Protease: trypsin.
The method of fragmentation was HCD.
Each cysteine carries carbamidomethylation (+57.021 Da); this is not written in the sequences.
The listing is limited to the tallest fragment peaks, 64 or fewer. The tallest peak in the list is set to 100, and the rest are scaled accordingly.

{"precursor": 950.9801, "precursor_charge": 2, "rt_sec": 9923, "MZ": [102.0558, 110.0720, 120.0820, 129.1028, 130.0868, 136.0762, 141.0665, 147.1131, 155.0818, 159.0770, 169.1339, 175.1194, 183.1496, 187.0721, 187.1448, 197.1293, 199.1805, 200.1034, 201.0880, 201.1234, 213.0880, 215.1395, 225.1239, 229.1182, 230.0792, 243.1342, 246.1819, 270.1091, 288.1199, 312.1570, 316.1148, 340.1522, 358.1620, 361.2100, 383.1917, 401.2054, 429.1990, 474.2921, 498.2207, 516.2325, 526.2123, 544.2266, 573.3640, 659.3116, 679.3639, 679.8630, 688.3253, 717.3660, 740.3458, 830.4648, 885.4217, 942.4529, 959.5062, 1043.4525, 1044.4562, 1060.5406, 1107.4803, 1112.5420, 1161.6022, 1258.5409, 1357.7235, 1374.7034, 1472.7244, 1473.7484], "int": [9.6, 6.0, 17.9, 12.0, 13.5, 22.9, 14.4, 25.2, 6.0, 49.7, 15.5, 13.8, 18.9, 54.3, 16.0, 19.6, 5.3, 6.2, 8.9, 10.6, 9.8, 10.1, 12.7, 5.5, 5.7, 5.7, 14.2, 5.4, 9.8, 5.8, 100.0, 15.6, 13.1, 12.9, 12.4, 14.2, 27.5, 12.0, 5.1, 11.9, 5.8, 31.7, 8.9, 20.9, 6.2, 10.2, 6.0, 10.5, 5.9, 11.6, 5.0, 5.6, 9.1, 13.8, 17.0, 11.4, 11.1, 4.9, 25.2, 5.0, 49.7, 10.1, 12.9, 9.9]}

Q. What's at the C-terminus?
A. K = lysine.

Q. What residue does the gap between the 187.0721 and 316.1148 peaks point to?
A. The residue mass of glutamate (E) is 129.0426, which matches the gap of 129.0427.

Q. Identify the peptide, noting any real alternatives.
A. N(+0.98)AELDPVTTEEQVLDVK - 0.99

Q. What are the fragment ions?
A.
147.1131	y1
246.1819	y2
361.2100	y3
474.2921	y4
573.3640	y5
830.4648	y7
959.5062	y8
1161.6022	y10
1357.7235	y12
679.3639	y12^2+
187.0721	b2
316.1148	b3
429.1990	b4
544.2266	b5
740.3458	b7
942.4529	b9
129.1028	y1-18
130.0868	y1-17
526.2123	b5-18
159.0770	a2
288.1199	a3
401.2054	a4
516.2325	a5
169.1339	PV-28 internal
197.1293	PV internal
201.0880	AE internal
201.1234	VT internal
213.0880	DP internal
215.1395	EL-28 internal
225.1239	EL-18 internal
229.1182	LD internal
243.1342	EL internal
312.1570	DPV internal
340.1522	ELD-18 internal
358.1620	ELD internal
102.0558	immonium E
679.8630	y12^2+ iso1

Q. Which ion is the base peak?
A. Peak m/z 316.1148 -> b3: the first 3 residues (NAE), charge 1+.